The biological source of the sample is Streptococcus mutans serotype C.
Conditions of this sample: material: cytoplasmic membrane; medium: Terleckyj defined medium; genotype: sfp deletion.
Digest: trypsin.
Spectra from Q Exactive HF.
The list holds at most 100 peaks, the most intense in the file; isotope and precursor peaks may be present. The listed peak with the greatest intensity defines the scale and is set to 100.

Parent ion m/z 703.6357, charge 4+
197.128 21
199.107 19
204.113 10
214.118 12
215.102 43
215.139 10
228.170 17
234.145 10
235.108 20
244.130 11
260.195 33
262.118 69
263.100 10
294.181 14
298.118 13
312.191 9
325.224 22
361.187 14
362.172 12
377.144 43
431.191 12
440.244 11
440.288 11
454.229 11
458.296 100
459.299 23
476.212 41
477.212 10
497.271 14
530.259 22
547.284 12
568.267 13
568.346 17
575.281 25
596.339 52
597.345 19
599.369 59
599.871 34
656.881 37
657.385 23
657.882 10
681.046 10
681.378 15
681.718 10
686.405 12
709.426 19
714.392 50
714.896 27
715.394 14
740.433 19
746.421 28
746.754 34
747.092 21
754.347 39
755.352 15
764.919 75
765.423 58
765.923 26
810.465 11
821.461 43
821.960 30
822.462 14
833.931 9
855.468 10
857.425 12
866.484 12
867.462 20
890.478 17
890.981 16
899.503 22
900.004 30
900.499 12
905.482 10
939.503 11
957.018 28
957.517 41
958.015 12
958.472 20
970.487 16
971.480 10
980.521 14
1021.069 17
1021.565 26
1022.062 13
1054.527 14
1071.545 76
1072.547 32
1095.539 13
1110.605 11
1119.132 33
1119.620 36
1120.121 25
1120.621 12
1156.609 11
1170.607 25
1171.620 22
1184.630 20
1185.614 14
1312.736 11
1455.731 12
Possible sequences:
- VDFNVPVKDGVITN(+0.98)DNRITAALPTIK, near certain
Mods: deamidation on N14
Calculated mass: 2810.5178 Da
Precursor mass error: -1.5 ppm
Intensity explained: 75%
Bonds covered: 14 of 25
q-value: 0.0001
Protein's organism: Streptococcus mutans
Marked peaks: 260.20 -> y(2)+; 458.30 -> y(4)+; 599.37 -> y(11)++; 656.88 -> y(12)++; 714.39 -> y(13)++; 764.92 -> y(14)++; 821.46 -> y(15)++; 957.02 -> y(18)++; 1021.07 -> y(19)++; 681.05 -> y(19)+++; 1119.13 -> y(21)++; 746.42 -> y(21)+++; 866.48 -> y(24)+++; 215.10 -> b(2)+; 362.17 -> b(3)+; 476.21 -> b(4)+; 575.28 -> b(5)+; 899.50 -> b(8)+; 1071.55 -> b(10)+; 1170.61 -> b(11)+; 440.29 -> y(4)-H2O+; 1110.61 -> y(21)-NH3++; 1054.53 -> b(10)-NH3+; 547.28 -> a(5)+; 197.13 -> VP internal; 199.11 -> PT internal; 214.12 -> NV internal; 215.14 -> IT internal; 228.17 -> VK internal; 235.11 -> DF-CO internal; 244.13 -> KD internal; 262.12 -> FN internal; 263.10 -> DF internal; 294.18 -> LPT-H2O internal; 312.19 -> LPT internal; 325.22 -> PVK internal; 361.19 -> FNV internal; 377.14 -> DFN internal; 497.27 -> PVKDG internal; 596.34 -> PVKDGV internal; 459.30 -> y(4)+ isotope; 477.21 -> b(4)+ isotope; 597.35 -> PVKDGV internal isotope; 599.87 -> y(11)++ isotope; 657.39 -> y(12)++ isotope; 657.88 -> y(12)++ 2nd isotope; 681.38 -> y(19)+++ isotope; 681.72 -> y(19)+++ 2nd isotope; 714.90 -> y(13)++ isotope; 715.39 -> y(13)++ 2nd isotope; 746.75 -> y(21)+++ isotope; 747.09 -> y(21)+++ 2nd isotope; 765.42 -> y(14)++ isotope; 765.92 -> y(14)++ 2nd isotope; 821.96 -> y(15)++ isotope; 822.46 -> y(15)++ 2nd isotope; 900.50 -> b(8)+ isotope; 957.52 -> y(18)++ isotope; 958.02 -> y(18)++ 2nd isotope; 1021.57 -> y(19)++ isotope; 1022.06 -> y(19)++ 2nd isotope; 1072.55 -> b(10)+ isotope; 1171.62 -> b(11)+ isotope